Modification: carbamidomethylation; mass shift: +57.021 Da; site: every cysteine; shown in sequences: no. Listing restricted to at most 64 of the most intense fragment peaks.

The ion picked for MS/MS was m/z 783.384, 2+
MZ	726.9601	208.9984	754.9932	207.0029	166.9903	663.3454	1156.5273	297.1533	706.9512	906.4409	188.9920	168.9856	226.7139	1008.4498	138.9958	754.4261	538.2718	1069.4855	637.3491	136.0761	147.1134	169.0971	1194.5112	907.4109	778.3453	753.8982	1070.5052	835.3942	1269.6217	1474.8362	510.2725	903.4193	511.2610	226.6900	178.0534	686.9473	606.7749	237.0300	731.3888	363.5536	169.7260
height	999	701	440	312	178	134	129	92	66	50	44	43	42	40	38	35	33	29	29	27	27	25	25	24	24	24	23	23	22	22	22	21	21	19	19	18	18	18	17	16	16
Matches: {"PAQLSYAGDPQYQK": 0.90}
Mods: none | Molecular formula: C70H104N18O23 | Theoretical neutral mass: 1564.7522 Da | Bond coverage: 8 of 13 | Protein: Ribonuclease 3 (DROSHA, Q9NRR4) | Species: Homo sapiens | Measured neutral mass: 1564.753 Da
Annotation: 147.1134 is y1 +K | 663.3454 is y5 | 835.3942 is y7 +GD | 906.4409 is y8 +A | 1069.4855 is y9 +Y | 1156.5273 is y10 +S | 1269.6217 is y11 +L | 169.0971 is b2 +PA | 297.1533 is b3 +Q | 903.4193 is b9 | 136.0761 is immonium Y

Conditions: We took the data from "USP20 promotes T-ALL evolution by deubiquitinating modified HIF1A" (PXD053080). Sample source (organism): Homo sapiens. The study asks which substrates the deubiquitinase USP20 binds in T-cell acute lymphoblastic leukemia, with HIF1A as the candidate. Recorded for this sample: material: cell lysate immunoprecipitate; genotype: USP20-Flag overexpression; treatment: control IgG pull-down. The digestion used trypsin. Instrument used: Orbitrap Exploris 480. Note that fragments of known charge are reported as if singly charged.